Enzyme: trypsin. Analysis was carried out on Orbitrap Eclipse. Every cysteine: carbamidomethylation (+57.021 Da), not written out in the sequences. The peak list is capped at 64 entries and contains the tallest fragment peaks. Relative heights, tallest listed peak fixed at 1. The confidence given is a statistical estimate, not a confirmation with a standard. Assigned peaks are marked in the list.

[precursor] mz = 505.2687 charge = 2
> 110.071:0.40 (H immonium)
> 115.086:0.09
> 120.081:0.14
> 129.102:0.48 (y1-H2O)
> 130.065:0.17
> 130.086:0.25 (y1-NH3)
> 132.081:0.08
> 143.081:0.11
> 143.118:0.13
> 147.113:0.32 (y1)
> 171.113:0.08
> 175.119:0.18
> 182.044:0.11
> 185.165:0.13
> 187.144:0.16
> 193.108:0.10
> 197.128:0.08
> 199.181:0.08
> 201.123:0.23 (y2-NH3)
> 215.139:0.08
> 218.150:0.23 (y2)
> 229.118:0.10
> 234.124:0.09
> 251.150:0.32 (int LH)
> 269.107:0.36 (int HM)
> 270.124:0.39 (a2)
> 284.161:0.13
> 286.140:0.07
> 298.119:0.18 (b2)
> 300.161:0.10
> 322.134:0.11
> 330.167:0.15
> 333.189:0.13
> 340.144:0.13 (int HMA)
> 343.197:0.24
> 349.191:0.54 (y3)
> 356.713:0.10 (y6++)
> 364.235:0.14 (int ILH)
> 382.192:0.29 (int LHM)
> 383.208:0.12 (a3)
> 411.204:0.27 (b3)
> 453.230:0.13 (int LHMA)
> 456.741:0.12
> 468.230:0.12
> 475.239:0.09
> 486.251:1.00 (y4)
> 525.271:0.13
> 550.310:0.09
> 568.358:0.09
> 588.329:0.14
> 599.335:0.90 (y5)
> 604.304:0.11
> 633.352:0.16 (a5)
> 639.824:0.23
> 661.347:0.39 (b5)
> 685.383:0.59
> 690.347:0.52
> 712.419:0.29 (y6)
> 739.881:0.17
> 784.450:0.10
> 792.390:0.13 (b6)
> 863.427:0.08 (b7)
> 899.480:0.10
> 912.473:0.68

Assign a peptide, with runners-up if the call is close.
[Gln->pyro-Glu]-QWILHMAK 0.99